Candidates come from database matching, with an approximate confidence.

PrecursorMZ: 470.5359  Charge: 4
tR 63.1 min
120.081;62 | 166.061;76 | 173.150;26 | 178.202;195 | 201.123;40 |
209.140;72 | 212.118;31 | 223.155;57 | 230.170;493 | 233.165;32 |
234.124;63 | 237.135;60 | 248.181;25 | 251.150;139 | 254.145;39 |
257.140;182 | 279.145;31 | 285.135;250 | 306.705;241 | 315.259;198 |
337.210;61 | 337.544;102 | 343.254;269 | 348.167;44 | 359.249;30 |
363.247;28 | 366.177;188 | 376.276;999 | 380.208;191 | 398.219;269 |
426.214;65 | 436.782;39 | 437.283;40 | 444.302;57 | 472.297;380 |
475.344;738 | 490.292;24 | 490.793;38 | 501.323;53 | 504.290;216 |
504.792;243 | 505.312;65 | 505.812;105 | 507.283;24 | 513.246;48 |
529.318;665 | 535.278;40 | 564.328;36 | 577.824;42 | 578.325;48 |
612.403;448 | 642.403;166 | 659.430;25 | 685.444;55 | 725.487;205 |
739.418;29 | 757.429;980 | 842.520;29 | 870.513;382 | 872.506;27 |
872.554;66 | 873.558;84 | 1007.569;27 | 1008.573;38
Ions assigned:
- 376.276: y1+
- 475.344: y2+
- 612.403: y3+
- 306.705: y3++
- 725.487: y4+
- 363.247: y4++
- 872.554: y5+
- 436.782: y5++
- 505.312: y6++
- 337.210: y6+++
- 343.254: b1+
- 472.297: b2+
- 529.318: b3+
- 642.403: b4+
- 757.429: b5+
- 870.513: b6+
- 1007.569: b7+
- 504.290: b7++
- 577.824: b8++
- 359.249: y1-NH3+
- 739.418: b5-H2O+
- 315.259: a1+
- 444.302: a2+
- 501.323: a3+
- 842.520: a6+
- 209.140: HV-CO internal
- 223.155: IH-CO internal
- 237.135: HV internal
- 251.150: IH internal
- 257.140: HF-CO internal
- 285.135: HF internal
- 366.177: DIH internal
- 398.219: IHF internal
- 513.246: DIHF internal
- 535.278: HFIH internal
- 120.081: F immonium
- 230.170: cleaved tag
- 437.283: y5++ isotope
- 504.792: b7++ isotope
- 578.325: b8++ isotope
Proposed sequence: [TMT6plex]-IEGLDIHFIHVK[TMT6plex]
Confidence: secure, 99%
PTMs: a TMT 6/10/11-plex tag on the N-terminus and a TMT 6/10/11-plex tag on K12 | Precursor error: +0.6 ppm | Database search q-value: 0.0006 | Measured neutral mass: 1878.114 Da | Residues the ladder does not order: none

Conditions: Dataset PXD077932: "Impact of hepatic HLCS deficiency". Sample: Mus musculus. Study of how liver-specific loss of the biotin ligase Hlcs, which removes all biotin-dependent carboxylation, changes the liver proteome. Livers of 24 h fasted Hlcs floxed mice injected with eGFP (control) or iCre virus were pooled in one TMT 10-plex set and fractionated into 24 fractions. Conditions of this sample: run type: fraction series; material: liver; genotype: Hlcs floxed; time: 24 h fasted; tmt mix: eGFP-injected control and iCre-injected Hlcs liver knockout; fraction: 11. The proteins had been digested by trypsin. Setup: Orbitrap Fusion Lumos, HCD.